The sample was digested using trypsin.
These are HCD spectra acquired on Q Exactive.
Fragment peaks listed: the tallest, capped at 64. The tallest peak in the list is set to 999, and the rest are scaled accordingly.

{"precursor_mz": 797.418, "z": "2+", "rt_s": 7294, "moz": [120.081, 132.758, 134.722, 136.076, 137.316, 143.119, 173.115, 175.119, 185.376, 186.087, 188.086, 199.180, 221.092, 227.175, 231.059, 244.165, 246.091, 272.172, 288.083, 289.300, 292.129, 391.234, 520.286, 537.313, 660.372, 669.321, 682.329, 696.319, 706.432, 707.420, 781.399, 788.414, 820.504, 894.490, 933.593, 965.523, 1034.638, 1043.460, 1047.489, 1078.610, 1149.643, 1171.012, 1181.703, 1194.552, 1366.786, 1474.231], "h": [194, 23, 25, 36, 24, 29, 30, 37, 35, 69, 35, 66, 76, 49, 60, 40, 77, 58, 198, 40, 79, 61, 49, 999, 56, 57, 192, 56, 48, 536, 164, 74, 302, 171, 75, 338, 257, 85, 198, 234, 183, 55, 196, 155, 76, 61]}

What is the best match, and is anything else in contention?
MNAQAIALVAC[Carbamidomethyl]YLR
Chance of being right: 99%

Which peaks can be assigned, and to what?
y1 +R: 175.119
y5: 682.329
y6 +V: 781.399
y7 +L: 894.490
y8 +A: 965.523
y9 +I: 1078.610
y10 +A: 1149.643
b2 +MN: 246.091
parent-H2O++: 788.414
Y immonium: 136.076
Apparently also in the isolation window: LLGQFTLIGIPPAPR (2+), giving b2 227.175, y2 272.172, y5 537.313, b6 660.372, y7 707.420, y8 820.504, y9 933.593, y10 1034.638, y11 1181.703, y13 1366.786